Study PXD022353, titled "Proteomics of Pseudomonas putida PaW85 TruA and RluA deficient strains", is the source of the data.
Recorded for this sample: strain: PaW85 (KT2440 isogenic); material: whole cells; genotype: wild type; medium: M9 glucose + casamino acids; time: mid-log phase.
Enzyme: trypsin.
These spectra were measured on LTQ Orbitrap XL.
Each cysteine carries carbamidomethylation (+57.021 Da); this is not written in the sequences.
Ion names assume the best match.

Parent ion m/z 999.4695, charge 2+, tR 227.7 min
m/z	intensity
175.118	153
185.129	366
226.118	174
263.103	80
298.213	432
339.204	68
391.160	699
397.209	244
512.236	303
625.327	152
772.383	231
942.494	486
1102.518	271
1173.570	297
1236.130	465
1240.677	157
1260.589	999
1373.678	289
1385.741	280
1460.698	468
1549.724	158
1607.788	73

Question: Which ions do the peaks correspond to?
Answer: 397.209: y3 +YSK, 512.236: y4 +D, 625.327: y5 +L, 772.383: y6 +F, 942.494: y8 +GL, 1102.518: y9 +C, 1173.570: y10 +A, 1260.589: y11 +S, 1373.678: y12 +L, 1460.698: y13 +S, 1607.788: y14 +F, 263.103: b2 +FD, 391.160: b3 +Q

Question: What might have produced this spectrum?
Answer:
  FDQFSLSACGLFLDYSK (very strong)

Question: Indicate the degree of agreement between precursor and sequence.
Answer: Expected m/z 999.4693; deviation +0.2 ppm.

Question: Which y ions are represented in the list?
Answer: y3, y4, y5, y6, y8, y9, y10, y11, y12, y13 and y14.

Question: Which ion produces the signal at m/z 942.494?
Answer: The signal at m/z 942.494 corresponds to y8, namely the last 8 residues (GLFLDYSK), charge 1+.